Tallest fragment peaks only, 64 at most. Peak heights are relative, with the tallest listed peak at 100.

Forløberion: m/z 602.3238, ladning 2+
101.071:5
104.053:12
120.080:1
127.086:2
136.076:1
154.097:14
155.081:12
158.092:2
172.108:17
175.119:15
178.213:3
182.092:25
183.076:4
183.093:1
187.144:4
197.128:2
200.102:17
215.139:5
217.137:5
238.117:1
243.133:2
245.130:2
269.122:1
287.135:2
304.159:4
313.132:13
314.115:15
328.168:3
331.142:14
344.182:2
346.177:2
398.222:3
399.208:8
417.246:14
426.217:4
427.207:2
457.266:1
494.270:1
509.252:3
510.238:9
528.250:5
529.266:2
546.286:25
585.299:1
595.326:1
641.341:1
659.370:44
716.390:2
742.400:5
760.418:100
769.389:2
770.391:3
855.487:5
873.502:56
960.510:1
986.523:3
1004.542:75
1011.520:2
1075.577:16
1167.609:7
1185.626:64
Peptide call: QAMLTLELER - confident
Elemental formula: C51H90N14O17S; Theoretical neutral mass: 1202.6329 Da; Mass error: +0.1 ppm; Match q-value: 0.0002; Observed mass: 1202.633 Da
Ion assignments:
101.071 a1
104.053 M immonium
158.092 y1-NH3
172.108 a2
175.119 y1
182.092 b2-H2O
183.076 b2-NH3
183.093 b2-H2O M+1
187.144 int. LT-CO
197.128 int. LT-H2O
200.102 b2
215.139 int. LT
217.137 int. ML-CO
243.133 int. LE
245.130 int. ML
287.135 y2-NH3
304.159 y2
313.132 b3-H2O
314.115 b3-NH3
328.168 int. MLT-H2O
331.142 b3
344.182 int. TLE
346.177 int. MLT
417.246 y3
426.217 b4-H2O
457.266 int. LTLE
528.250 b5-NH3
546.286 y4
659.370 y5
742.400 y6-H2O
760.418 y6
769.389 b7-H2O
855.487 y7-H2O
873.502 y7
986.523 y8-H2O
1004.542 y8
1011.520 b9-H2O
1075.577 y9

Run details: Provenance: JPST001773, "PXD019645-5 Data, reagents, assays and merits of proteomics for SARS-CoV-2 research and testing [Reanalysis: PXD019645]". The digest was prepared with trypsin. The peptides were measured on Orbitrap Fusion Lumos.